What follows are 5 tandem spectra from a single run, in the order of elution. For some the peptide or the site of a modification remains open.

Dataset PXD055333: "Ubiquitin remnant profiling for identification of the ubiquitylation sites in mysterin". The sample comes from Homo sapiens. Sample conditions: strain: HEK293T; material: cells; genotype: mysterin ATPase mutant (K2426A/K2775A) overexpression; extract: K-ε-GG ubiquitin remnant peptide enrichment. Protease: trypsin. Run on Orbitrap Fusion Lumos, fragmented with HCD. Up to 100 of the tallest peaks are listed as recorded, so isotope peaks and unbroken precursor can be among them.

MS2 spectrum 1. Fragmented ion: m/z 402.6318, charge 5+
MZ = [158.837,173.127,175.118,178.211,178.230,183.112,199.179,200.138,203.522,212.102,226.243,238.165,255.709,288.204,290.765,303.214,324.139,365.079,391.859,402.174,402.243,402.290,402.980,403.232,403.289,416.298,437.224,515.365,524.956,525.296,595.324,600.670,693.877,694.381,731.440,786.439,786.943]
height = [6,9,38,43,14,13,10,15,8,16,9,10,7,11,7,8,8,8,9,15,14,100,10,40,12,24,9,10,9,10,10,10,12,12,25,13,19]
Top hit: LPNLGKHEK(gg)FSEVLKR 0.75; alternatively LPNLGK(gg)HEKFSEVLKR 0.15
The fragments leave the site open.
Peak annotations for the first candidate: 175.118 y1 | 731.440 y6 | 416.298 y3 | 786.943 y12++ 13C | 200.138 y3-NH3++ | 786.439 y12++ | 693.877 y10++ | 694.381 y10++ 13C | 515.365 y4 | 303.214 y2

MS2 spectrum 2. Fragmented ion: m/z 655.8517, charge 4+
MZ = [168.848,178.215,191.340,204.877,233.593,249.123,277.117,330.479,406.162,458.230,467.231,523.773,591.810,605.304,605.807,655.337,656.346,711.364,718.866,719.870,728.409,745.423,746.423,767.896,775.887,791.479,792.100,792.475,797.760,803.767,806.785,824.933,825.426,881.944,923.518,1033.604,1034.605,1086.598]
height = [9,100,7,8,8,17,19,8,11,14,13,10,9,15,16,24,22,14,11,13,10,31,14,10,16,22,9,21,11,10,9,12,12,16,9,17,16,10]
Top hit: (ac)-AVPETRPNHTIYINNLNEK(gg)IK 0.80; alternatively (ac)-AVPETRPNHTIYINNLNEKIK(gg) 0.10
The fragments leave the site open.
Peak annotations for the first candidate: 745.423 y5 | 881.944 b15++ | 711.364 b12++ | 746.423 y5 13C | 824.933 b14++ | 728.409 y5-NH3 | 1086.598 y8 | 767.896 b13++

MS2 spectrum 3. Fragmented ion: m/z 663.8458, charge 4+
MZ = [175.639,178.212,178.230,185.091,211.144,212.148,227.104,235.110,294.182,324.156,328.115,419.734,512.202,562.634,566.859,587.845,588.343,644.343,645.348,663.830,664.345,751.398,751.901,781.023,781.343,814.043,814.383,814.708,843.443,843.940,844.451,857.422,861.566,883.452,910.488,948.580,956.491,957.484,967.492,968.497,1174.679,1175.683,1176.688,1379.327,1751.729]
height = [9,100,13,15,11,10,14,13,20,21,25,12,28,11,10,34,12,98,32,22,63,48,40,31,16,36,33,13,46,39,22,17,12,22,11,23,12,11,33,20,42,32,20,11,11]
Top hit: KLEC(cam)LPPEPSPDDPESVK(gg)IIFK 0.90
Modifications: carbamidomethylation on C4 and a diglycine remnant of ubiquitin on K18
Peak annotations: 644.343 b5 | 751.398 y12++ | 843.443 y14++ | 1174.679 y9 | 751.901 y12++ 13C | 843.940 y14++ 13C | 587.845 y9++ | 967.492 b8 | 1175.683 y9 13C | 645.348 b5 13C | 512.202 internal PSPDD | 328.115 internal PDD | 948.580 y7 | 324.156 internal PPE | 294.182 y2 | 968.497 b8 13C | 1176.688 y9 13C2 | 185.091 internal PS | 227.104 internal PE | 956.491 y16++ | 861.566 y6 | 588.343 y9++ 13C | 419.734 b7++ | 211.144 internal LP | 562.634 y14+++

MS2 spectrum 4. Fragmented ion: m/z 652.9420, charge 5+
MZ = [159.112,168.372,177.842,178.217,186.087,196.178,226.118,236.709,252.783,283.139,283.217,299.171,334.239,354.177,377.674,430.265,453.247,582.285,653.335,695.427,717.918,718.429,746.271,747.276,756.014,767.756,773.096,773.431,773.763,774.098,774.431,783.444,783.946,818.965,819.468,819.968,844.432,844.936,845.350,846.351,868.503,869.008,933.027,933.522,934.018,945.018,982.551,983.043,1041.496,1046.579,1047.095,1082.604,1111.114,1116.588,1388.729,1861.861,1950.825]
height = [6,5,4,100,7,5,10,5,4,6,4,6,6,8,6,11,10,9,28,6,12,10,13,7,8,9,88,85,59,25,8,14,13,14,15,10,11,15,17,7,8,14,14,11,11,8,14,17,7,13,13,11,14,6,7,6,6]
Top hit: NAIDDGC(cam)VVPGAGAVEVAMAEALIK(gg)HKPSVK 0.70; alternatively NAIDDGC(cam)VVPGAGAVEVAMAEALIKHK(gg)PSVK 0.15
The fragments leave the site open.
Peak annotations for the first candidate: 773.096 y22+++ | 773.431 y22+++ 13C | 773.763 y22+++ 13C2 | 774.098 y22+++ 13C3 | 845.350 b8 | 819.468 y14++ 13C | 982.551 y17++ | 933.027 y16++ | 869.008 y15++ 13C | 818.965 y14++ | 783.444 y13++ | 746.271 b7 | 1046.579 y19++ | 783.946 y13++ 13C | 717.918 y12++ | 933.522 y16++ 13C | 934.018 y16++ 13C2 | 430.265 y4 | 453.247 internal PGAGAV | 226.118 internal PGA | 819.968 y14++ 13C2 | 868.503 y15++ | 354.177 internal PGAGA | 186.087 b2 | 846.351 b8 13C | 747.276 b7 13C | 299.171 b3 | 695.427 y6 | 283.139 internal PGAG

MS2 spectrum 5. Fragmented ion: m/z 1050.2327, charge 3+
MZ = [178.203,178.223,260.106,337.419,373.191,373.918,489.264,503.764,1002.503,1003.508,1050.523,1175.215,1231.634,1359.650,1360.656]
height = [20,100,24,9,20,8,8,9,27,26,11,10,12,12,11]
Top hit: MQIFVKTLTGK(gg)TITLEVEPSDTIENVK 0.30; alternatively MQIFVK(gg)TLTGKTITLEVEPSDTIENVK 0.30
The fragments leave the site open.
Peak annotations for the first candidate: 1002.503 y9 | 1003.508 y9 13C | 260.106 b2 | 373.191 b3 | 1359.650 y12 | 1360.656 y12 13C | 489.264 y4